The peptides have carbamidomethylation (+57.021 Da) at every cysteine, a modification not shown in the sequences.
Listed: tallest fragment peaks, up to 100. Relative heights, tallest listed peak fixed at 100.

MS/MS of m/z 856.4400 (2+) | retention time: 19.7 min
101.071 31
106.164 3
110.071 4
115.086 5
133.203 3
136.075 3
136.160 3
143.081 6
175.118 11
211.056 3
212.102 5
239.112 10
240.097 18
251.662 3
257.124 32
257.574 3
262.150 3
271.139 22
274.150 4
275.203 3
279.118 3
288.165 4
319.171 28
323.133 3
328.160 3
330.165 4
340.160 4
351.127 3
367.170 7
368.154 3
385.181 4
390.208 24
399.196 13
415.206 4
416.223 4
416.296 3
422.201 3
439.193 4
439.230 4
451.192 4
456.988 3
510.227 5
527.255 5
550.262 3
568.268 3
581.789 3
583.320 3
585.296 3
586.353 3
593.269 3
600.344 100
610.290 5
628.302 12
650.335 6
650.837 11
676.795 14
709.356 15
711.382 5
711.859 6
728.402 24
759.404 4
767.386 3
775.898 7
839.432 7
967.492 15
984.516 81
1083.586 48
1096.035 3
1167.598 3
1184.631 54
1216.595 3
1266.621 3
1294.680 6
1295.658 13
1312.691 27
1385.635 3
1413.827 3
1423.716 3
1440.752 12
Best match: AAQQQTVQQQPLAGSR with an M+1 precursor 90%
Monoisotopic mass: 1709.8809 Da
Intensity explained: 76%
Precursor neutral mass: 1710.865 Da (M+1 peak)
Assigned peaks: immonium Q 101.071, a2 115.086, b2 143.081, y1 175.118, int(QQ) 257.124, y2 262.150, b3 271.139, y3 319.171, int(AQQ) 328.160, int(QQQ) 385.181, y4 390.208, b4 399.196, b5-NH3 510.227, b5 527.255, y6-NH3 583.320, y6 600.344, b6-H2O 610.290, b6 628.302, b7-H2O 709.356, y7-NH3 711.382, y7 728.402, y14-H2O++ 775.898, y8-NH3 839.432, y9-NH3 967.492, y9 984.516, y10 1083.586, y11-NH3 1167.598, y11 1184.631, y12-H2O 1294.680, y12-NH3 1295.658, y12 1312.691, y13-NH3 1423.716, y13 1440.752

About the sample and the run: The sample under study is from Homo sapiens. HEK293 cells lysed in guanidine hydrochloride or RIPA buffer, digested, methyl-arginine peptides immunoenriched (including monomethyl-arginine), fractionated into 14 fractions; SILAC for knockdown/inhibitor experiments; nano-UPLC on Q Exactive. The sample: strain: HEK293; material: cells; extract: total proteome; method: SILAC labelling; fraction: 11. Cleaved with trypsin. Fragmentation = HCD.